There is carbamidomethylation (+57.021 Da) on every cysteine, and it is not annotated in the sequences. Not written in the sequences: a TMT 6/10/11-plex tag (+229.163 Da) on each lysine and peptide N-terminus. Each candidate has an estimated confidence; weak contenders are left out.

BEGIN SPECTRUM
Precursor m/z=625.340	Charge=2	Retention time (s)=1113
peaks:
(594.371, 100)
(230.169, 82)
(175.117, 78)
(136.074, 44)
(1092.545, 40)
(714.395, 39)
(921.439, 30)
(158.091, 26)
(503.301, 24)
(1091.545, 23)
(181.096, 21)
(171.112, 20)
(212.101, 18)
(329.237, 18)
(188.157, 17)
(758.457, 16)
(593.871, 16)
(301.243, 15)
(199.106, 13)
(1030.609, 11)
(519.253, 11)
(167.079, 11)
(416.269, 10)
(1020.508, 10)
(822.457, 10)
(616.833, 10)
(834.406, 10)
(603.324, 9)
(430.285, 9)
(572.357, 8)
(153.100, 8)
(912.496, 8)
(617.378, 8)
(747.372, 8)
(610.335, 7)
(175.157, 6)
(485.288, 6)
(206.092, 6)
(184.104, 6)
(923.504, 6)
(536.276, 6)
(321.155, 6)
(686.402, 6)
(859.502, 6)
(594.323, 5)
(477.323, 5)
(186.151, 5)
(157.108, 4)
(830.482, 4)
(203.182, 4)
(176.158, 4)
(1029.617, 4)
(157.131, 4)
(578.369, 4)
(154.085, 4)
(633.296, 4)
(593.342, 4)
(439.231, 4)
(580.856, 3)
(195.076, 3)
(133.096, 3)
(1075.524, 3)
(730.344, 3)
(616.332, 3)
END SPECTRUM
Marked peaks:
mz,ion
230.169,whole tag
175.117,y1
136.074,immonium Y
714.395,b5
921.439,y8
158.091,y1-17
503.301,b3
329.237,b1
301.243,a1
519.253,y4-17
416.269,b2
834.406,y7
912.496,b7
747.372,y6
485.288,b3-18
536.276,y4
321.155,y2-17
686.402,a5
157.108,y1-18
633.296,y5-17
439.231,y3
730.344,y6-17
616.332,precursor-18^2+
ID: VSSPNPTYR - very strong, 99%
Calculated mass: 1248.6665 Da | Backbone bonds with an ion: 7 of 8 | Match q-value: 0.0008 | From protein: Anaphase promoting complex (APC) subunit 2 (HaLaN_04339, A0A699YJ12) | Position in protein: 205-213 | Precursor neutral mass: 1248.665 Da | Residues whose order the peaks leave open: P4-N5

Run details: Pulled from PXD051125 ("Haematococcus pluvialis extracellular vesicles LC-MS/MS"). Experimental condition: organism: Haematococcus pluvialis; material: extracellular vesicles from culture medium; treatment: high light (350 µmol/m2/s) and sodium acetate (45 mM) stress; extract: exosome protein extraction kit, tryptic peptides; method: TMT labelling, HPLC fractionation, LC-MS/MS. Proteins were proteolysed with trypsin.